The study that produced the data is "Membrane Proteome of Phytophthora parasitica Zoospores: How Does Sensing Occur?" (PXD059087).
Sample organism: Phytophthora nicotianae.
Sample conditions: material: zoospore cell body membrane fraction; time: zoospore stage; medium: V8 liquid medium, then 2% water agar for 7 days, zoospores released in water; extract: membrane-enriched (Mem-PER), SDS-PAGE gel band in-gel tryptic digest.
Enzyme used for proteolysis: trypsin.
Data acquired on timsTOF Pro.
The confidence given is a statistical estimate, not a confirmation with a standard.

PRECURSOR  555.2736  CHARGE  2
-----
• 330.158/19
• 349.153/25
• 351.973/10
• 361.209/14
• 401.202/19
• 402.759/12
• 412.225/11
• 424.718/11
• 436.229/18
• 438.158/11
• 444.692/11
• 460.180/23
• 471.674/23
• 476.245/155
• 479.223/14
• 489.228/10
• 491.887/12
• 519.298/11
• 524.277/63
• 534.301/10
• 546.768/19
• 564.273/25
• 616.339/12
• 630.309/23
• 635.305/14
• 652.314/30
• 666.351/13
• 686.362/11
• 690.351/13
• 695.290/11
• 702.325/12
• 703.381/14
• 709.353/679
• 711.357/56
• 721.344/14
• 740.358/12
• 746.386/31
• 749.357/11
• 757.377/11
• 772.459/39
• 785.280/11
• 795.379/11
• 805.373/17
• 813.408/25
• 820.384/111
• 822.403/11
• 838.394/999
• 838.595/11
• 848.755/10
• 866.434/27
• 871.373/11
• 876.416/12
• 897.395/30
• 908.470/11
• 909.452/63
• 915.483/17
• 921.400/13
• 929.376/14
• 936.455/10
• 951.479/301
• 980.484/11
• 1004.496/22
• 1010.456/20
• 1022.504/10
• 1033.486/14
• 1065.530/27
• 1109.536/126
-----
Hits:
1. SAIEGQYVDK (0.99)
Elemental formula: C48H76N12O18
Monoisotopic mass: 1108.5401 Da
Mass error: -6.7 ppm
Bonds covered: 6 of 9
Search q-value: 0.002
Protein: Thioredoxin (AM588_10006093, A0A0W8DJF3)
Residues: 106-115
Labelled peaks: 361.21 (y3), 524.28 (y4), 709.35 (y6), 838.39 (y7), 951.48 (y8), 476.25 (y8^2), 1022.50 (y9), 401.20 (b4), 749.36 (b7), 635.31 (y5-NH3), 820.38 (y7-H2O), 1004.50 (y9-H2O), 546.77 (prec-NH3^2), 349.15 (int(GQY))